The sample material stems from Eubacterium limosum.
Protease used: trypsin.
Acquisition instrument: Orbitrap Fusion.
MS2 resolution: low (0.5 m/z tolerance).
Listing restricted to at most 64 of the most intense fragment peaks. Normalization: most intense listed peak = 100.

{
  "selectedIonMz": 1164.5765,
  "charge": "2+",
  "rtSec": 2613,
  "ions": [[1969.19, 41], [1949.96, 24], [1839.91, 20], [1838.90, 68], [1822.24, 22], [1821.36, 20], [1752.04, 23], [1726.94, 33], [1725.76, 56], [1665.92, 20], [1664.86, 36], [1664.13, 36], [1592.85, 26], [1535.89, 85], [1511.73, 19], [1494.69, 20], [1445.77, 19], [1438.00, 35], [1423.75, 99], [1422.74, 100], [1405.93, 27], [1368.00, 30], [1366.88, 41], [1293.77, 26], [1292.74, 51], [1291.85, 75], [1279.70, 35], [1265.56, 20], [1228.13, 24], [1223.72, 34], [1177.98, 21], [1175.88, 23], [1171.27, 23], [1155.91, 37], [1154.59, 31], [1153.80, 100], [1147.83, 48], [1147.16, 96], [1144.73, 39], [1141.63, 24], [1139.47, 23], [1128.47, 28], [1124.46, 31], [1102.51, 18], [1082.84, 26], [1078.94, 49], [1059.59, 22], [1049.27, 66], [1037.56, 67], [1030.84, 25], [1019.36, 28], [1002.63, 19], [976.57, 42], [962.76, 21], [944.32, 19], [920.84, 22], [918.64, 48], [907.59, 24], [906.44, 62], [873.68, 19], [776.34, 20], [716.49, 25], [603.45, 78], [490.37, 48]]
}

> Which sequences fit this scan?
ASFTEEQLMQNMTTLLETIK
Estimated probability: 99%
Alternative assignments: n/a

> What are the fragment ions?
1422.74 → y12
1423.75 → y12 isotope
1535.89 → y13
603.45 → y5
1291.85 → y11
1838.90 → b16
1037.56 → b9
906.44 → b8
1725.76 → b15
1292.74 → y11 isotope
918.64 → y8
490.37 → y4
1155.91 → precursor-H2O 2+
1664.13 → y14
1279.70 → b11
1726.94 → b15 isotope
716.49 → y6
907.59 → b8 isotope
1949.96 → b17-H2O
1494.69 → b13-NH3
1839.91 → b16 isotope
776.34 → b7-NH3
1511.73 → b13

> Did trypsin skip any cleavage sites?
No, none.

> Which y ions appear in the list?
y4, y5, y6, y8, y11, y12, y13 and y14.

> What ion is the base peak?
The identity of the m/z 1422.74 peak is y12: the last 12 residues (MQNMTTLLETIK), charge 1+.